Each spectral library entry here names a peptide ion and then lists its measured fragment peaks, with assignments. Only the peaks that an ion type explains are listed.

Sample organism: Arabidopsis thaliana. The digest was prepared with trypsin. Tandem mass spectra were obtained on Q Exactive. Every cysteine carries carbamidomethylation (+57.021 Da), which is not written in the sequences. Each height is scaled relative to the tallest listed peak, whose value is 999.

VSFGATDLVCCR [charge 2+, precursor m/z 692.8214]
112.087 167 immonium R-NH3
120.081 999 immonium F
159.114 114 a2
175.119 442 y1
187.108 110 b2
205.098 127 int(FG)
229.118 118 int(DL)
292.130 150 int(SFG)
495.181 225 y3
594.247 227 y4
707.329 344 y5
822.359 246 y6
923.407 333 y7
994.455 84 y8
1051.465 394 y9
1198.521 37 y10
Confidence: 99%

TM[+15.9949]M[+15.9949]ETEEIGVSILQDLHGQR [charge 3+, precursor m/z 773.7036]
173.129 144 int(SI-CO)
175.118 117 y1
185.092 65 b2-CH4SO
201.124 131 int(SI)
249.091 326 b2
277.085 67 int(M[+15.9949]E)
332.129 60 b3-CH4SO
360.198 320 y3
479.248 265 y4-H2O
483.759 98 y8++
497.259 393 y4
525.169 65 b4
610.344 421 y5
725.372 466 y6
836.407 100 y7-NH3
853.429 787 y7
884.299 179 b7
966.509 999 y8
1079.612 219 y9
1166.626 848 y10
1265.692 167 y11
1322.727 483 y12
Confidence: 99%